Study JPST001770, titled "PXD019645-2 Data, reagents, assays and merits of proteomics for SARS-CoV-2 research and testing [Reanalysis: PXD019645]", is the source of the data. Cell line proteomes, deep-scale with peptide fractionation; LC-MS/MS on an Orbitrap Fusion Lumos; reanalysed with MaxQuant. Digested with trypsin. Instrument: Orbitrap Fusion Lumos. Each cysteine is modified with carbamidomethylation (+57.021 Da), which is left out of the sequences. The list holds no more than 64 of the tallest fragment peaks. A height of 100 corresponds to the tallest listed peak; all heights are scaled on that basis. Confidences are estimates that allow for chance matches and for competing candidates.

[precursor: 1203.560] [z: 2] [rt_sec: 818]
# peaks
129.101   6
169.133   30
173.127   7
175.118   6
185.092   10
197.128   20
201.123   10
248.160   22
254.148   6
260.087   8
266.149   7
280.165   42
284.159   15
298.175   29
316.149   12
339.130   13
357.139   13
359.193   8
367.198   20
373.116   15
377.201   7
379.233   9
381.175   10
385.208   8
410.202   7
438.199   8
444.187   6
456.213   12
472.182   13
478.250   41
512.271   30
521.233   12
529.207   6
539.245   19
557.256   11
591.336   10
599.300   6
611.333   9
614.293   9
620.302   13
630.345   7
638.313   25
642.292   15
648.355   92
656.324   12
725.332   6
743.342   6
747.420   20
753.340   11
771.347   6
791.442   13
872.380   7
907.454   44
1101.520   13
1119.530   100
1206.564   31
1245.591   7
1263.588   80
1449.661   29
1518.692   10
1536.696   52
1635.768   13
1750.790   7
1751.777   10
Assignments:
y1-H2O 129.101
PV-CO internal 169.133
VT-CO internal 173.127
SP internal 185.092
PV internal 197.128
VT internal 201.123
y2 248.160
b3 260.087
SPV-H2O internal 266.149
PVT-H2O internal 280.165
SPV internal 284.159
PVT internal 298.175
TVD internal 316.149
b4-H2O 339.130
b4 357.139
y3-H2O 359.193
PDC internal 373.116
y3 377.201
SPVT internal 385.208
b5-H2O 438.199
b5 456.213
PDCV internal 472.182
y4 478.250
PVTVD internal 512.271
PDCVG internal 529.207
b6-H2O 539.245
b6 557.256
y5 591.336
y6-H2O 630.345
b7-H2O 638.313
PDCVGL internal 642.292
y6 648.355
b7 656.324
y13++ 725.332
y7 747.420
b8-H2O 753.340
b8 771.347
y8 907.454
y10-H2O 1101.520
y10 1119.530
y11 1206.564
y12-H2O 1245.591
y12 1263.588
y13 1449.661
y14-H2O 1518.692
y14 1536.696
y15 1635.768
y16 1750.790
Plausible peptides:
  GDSPVTVDVSWGSPDCVGLTETK	99%
PTMs: only the fixed ones
Molecular formula: C102H160N26O39S
Calculated mass: 2405.1057 Da
Explained intensity: 87%
Backbone bonds with an ion: 18 of 22
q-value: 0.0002
Measured neutral mass: 2405.105 Da